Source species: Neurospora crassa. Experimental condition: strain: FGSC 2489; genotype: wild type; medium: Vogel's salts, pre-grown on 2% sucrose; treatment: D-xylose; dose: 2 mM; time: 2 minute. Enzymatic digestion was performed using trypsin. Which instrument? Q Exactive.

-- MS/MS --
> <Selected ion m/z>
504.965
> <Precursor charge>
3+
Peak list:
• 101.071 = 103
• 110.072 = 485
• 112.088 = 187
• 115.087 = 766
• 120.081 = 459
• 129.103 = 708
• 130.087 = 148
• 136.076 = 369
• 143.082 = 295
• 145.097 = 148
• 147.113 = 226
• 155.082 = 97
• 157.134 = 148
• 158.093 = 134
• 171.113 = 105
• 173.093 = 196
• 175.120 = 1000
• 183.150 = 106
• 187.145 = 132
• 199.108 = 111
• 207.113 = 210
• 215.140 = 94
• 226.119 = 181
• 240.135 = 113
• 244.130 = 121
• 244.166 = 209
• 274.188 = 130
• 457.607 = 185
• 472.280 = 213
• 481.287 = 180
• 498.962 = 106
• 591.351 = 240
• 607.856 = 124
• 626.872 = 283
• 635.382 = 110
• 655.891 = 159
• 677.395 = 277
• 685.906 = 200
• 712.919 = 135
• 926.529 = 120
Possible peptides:
  AATAVRPITGMLRR: 0.90
PTMs: none
Elemental formula: C64H117N23O17S
Theoretical neutral mass: 1511.8719 Da
Bond coverage: 5 of 13
Protein's organism: Neurospora crassa
Stretches of unproven order: A4-R6, P7-R13
Ions assigned:
mz,ion
175.120,y1
472.280,y8^2
635.382,y11^2
685.906,y12^2
457.607,y12^3
481.287,y13^3
143.082,b2
244.130,b3
158.093,y1-17
926.529,y8-17
591.351,y10-17^2
626.872,y11-17^2
677.395,y12-17^2
712.919,y13-17^2
226.119,b3-18
115.087,a2
498.962,precursor-18^3
145.097,int AT-28
155.082,int AT-18
171.113,int AV
173.093,int AT
187.145,int IT-28
215.140,int IT
112.088,R-17 immonium